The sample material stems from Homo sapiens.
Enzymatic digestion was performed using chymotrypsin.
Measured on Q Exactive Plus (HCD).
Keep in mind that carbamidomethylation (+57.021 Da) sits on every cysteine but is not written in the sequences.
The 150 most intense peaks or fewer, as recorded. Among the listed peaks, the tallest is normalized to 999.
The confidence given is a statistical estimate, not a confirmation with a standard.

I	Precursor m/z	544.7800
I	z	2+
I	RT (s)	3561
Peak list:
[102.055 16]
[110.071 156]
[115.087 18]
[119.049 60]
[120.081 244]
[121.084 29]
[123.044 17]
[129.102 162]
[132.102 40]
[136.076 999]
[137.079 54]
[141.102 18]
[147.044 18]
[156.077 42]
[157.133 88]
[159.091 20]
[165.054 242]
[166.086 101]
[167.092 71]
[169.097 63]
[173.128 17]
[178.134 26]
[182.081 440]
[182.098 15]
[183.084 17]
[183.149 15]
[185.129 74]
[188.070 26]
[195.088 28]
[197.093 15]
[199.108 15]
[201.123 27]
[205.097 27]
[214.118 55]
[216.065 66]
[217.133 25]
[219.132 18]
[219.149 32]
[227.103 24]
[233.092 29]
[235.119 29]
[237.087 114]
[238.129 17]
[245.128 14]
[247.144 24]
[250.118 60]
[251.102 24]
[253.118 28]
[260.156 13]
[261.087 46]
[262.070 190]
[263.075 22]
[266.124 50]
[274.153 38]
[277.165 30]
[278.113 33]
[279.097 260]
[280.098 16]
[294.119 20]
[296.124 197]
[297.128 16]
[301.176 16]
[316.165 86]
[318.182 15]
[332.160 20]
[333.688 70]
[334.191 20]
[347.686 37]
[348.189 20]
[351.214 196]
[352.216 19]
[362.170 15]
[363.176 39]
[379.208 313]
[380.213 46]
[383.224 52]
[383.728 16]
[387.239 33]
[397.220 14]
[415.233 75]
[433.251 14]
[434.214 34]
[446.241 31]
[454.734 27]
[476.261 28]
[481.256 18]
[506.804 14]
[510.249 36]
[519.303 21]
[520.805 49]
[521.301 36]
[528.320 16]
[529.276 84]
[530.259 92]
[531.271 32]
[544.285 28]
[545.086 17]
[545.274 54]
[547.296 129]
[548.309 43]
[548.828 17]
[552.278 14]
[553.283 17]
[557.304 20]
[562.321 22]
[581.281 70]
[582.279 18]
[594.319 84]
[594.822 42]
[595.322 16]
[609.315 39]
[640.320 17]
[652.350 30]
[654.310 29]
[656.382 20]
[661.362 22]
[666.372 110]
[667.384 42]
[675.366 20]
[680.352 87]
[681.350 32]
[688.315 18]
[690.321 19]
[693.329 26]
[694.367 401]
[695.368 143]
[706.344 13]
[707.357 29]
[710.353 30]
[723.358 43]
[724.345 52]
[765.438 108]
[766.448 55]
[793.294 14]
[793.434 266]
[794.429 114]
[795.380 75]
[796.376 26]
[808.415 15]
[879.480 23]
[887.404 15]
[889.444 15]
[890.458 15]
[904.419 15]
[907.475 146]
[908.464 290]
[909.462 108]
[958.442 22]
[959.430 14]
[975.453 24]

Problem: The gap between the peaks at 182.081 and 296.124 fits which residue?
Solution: Spacing 114.043 -> asparagine (N), residue mass 114.043.

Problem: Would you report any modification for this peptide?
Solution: No.

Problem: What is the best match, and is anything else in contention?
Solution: IAGHPAFVNY
Confidence in the match: very high

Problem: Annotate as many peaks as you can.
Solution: 136.076 (Y immonium); 182.081 (y1); 694.367 (b7); 379.208 (b4); 793.434 (b8); 279.097 (y2-NH3); 120.081 (F immonium); 296.124 (y2); 351.214 (a4); 110.071 (H immonium); 907.475 (b9); 695.368 (b7 isotope); 547.296 (b6); 666.372 (a7); 765.438 (a8); 157.133 (a2); 316.165 (PAF internal); 529.276 (PAFVN internal); 415.233 (PAFV internal); 185.129 (b2); 167.092 (GH-CO internal); 169.097 (PA internal); 214.118 (VN internal); 766.448 (a8 isotope); 137.079 (Y immonium isotope); 266.124 (AGH internal); 380.213 (b4 isotope); 363.176 (AGHP internal); 274.153 (b6++); 347.686 (b7++); 278.113 (y2-H2O); 219.149 (FV-CO internal); 710.353 (y6); 121.084 (F immonium isotope); 235.119 (HP internal); 476.261 (b5); 195.088 (GH internal); 693.329 (y6-NH3); 247.144 (FV internal); 879.480 (a9); 958.442 (y9-NH3); 519.303 (a6); 348.189 (b7++ isotope); 352.216 (a4 isotope); 141.102 (PA-CO internal); 183.084 (y1 isotope); 280.098 (y2-NH3 isotope); 297.128 (y2 isotope); 890.458 (b9-NH3); 318.182 (AFV internal); 887.404 (y8-NH3); 397.220 (b8++)